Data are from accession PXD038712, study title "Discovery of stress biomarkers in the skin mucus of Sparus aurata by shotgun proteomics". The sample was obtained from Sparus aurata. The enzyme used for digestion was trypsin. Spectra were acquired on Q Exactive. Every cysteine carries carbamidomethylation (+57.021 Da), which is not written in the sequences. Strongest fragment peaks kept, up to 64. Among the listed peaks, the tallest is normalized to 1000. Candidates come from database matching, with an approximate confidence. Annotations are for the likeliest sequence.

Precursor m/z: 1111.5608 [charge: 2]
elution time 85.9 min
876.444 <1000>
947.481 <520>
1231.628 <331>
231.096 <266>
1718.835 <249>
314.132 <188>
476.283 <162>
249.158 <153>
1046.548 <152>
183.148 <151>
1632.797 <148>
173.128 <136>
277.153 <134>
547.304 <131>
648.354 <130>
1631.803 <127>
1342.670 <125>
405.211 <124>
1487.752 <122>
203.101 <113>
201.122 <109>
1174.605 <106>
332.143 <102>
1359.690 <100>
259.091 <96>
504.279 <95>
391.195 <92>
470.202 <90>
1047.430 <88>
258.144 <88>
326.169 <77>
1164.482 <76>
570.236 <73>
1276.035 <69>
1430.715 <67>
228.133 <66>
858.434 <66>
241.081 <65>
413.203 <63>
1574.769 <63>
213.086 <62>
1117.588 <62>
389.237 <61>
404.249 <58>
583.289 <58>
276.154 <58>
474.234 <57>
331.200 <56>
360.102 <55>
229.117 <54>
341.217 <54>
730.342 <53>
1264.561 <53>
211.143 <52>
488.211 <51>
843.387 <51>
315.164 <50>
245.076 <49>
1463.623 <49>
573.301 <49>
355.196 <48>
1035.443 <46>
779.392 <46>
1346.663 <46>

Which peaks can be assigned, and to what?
{"y2 +EK": 276.154, "y3 +I": 389.237, "y5 +GT": 547.304, "y6 +T": 648.354, "y7 +M": 779.392, "y8 +P": 876.444, "y9 +A": 947.481, "y10 +V": 1046.548, "y11 +A": 1117.588, "y12 +G": 1174.605, "y13 +G": 1231.628, "y14 +Q": 1359.690, "y15 +A": 1430.715, "y16 +G": 1487.752, "y18 +GS": 1631.803, "y19 +S": 1718.835, "b2 +YL": 277.153, "b4 +AG": 405.211, "b5 +V": 504.279, "b16": 1346.663, "y2-H2O": 258.144, "y8-H2O": 858.434, "y14-NH3": 1342.670, "b6-H2O": 573.301, "a2": 249.158, "a5": 476.283, "internal-AGV": 228.133, "internal-AGVS": 315.164, "internal-LAGV": 341.217, "internal-PMTGT": 488.211, "y18 13C": 1632.797}

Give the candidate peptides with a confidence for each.
  YLAGVSGSGAQGGAVAPMTGTIEK [99%]

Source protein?
Methylcrotonoyl-CoA carboxylase subunit alpha, mitochondrial (MCCC1, A0A671UIY4), residues 639 to 662.